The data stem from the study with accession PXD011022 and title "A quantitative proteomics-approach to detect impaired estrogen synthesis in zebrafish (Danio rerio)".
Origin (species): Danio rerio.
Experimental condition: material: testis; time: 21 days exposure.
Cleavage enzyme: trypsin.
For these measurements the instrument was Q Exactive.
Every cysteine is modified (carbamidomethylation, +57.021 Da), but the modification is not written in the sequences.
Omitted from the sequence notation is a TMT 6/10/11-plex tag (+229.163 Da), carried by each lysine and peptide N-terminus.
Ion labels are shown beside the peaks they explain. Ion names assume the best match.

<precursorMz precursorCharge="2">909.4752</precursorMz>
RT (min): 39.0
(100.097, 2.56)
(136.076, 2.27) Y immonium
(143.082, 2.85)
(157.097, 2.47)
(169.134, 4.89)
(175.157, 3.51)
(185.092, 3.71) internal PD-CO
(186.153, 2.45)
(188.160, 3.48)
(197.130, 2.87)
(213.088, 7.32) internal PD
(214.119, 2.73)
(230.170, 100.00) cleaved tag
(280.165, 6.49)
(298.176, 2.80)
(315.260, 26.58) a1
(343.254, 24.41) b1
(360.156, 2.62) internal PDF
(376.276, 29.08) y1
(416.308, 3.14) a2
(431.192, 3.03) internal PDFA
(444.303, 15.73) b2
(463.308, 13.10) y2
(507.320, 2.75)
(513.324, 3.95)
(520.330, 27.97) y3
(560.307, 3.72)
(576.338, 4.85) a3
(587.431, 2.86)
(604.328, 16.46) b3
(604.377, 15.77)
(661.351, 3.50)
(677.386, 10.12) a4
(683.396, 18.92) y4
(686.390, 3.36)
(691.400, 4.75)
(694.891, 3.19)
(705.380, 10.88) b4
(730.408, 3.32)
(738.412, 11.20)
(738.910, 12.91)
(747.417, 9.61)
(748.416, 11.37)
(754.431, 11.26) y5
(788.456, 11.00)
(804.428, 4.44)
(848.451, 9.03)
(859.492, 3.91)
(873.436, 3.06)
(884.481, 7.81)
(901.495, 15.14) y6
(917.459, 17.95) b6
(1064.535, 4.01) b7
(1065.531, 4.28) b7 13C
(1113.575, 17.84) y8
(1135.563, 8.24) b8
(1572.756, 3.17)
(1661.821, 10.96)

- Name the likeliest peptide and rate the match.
  LTCTPDFAYGSK
How sure: high, 99%

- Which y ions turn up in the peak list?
  y1, y2, y3, y4, y5, y6 and y8.

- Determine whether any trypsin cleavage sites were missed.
  No, none.

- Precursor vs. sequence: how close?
  Computed m/z 909.4790, giving -4.2 ppm error.